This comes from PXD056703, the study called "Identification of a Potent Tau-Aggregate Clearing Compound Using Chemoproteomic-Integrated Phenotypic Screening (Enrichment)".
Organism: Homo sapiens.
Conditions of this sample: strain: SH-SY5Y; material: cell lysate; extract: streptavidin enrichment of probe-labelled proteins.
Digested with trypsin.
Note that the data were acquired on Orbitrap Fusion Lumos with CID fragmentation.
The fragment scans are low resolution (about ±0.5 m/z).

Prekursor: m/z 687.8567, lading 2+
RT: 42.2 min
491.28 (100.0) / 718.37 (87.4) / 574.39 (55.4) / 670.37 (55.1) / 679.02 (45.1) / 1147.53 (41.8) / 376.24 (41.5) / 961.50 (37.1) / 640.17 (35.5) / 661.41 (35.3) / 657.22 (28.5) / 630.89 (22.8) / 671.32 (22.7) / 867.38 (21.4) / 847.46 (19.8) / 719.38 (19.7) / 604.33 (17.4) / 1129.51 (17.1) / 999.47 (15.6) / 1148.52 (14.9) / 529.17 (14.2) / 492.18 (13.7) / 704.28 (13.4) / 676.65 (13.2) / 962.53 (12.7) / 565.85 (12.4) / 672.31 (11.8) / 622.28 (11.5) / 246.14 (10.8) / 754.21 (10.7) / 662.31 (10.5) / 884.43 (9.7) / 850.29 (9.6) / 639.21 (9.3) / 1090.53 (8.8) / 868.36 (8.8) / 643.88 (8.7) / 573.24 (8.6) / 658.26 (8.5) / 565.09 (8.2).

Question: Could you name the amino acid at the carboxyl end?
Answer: Lysine (K).

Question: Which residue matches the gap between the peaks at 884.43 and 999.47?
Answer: For a gap of 115.04, the match is aspartate (D), with residue mass 115.03.

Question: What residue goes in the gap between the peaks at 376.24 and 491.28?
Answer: The gap is 115.04, which matches aspartate (D), residue mass 115.03.

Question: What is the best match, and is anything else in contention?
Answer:
  NIGENEGGIDK[+229.1629]	almost certain, 99%

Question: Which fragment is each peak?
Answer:
| m/z | ion |
|---|---|
| 376.24 | y1 |
| 491.28 | y2 |
| 492.18 | y2 iso1 |
| 574.39 | y9^2 |
| 604.33 | y3 |
| 630.89 | y10^2 |
| 639.21 | b6-18 |
| 657.22 | b6 |
| 658.26 | b6 iso1 |
| 661.41 | y4 |
| 662.31 | y4 iso1 |
| 679.02 | parent-18^2 |
| 718.37 | y5 |
| 719.38 | y5 iso1 |
| 754.21 | b8-17 |
| 847.46 | y6 |
| 867.38 | b9-17 |
| 868.36 | b9-17 iso1 |
| 884.43 | b9 |
| 961.50 | y7 |
| 962.53 | y7 iso1 |
| 999.47 | b10 |
| 1090.53 | y8 |
| 1129.51 | y9-18 |
| 1147.53 | y9 |
| 1148.52 | y9 iso1 |

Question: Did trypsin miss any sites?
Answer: None were missed.

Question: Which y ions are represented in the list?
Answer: y1, y2, y3, y4, y5, y6, y7, y8, y9 and y10.